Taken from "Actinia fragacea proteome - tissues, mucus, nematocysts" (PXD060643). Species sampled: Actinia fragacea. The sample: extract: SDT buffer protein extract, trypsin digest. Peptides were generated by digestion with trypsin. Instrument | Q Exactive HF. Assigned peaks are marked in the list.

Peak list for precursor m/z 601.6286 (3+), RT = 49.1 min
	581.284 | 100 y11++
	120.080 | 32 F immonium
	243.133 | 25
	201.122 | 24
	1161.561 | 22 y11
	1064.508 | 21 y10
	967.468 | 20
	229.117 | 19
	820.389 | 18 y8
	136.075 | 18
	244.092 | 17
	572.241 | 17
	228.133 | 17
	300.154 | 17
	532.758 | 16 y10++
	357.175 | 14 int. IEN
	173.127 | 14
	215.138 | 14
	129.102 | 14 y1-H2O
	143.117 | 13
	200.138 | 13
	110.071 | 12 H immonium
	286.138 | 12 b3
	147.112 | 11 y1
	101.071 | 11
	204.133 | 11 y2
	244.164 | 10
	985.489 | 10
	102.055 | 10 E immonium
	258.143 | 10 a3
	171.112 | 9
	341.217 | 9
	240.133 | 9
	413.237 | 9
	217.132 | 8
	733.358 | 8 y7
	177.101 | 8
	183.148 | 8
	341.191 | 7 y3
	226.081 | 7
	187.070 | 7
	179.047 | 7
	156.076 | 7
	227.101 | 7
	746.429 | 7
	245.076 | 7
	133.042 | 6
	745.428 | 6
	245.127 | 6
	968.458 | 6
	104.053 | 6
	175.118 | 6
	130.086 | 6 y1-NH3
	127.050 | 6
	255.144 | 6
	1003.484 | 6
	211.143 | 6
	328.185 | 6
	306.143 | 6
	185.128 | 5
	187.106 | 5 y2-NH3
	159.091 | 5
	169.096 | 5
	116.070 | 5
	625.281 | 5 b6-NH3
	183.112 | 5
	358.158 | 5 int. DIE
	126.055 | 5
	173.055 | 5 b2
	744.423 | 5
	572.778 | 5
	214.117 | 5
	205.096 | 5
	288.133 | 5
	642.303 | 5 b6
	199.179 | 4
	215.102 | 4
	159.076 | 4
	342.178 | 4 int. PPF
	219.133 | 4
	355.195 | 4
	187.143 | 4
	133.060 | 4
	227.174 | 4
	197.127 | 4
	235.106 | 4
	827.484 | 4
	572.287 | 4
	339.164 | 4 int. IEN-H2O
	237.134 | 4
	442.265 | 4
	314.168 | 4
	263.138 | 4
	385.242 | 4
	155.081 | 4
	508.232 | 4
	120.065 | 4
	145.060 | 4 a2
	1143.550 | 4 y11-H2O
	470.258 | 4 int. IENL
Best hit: GDIENLPPFSGSFTHGK
Confidence: 99%
Molecular formula: C81H119N21O26
Matched intensity: 39%
Stretches of unproven order: G1-D2, E4-L6, P8-F9, G11-T14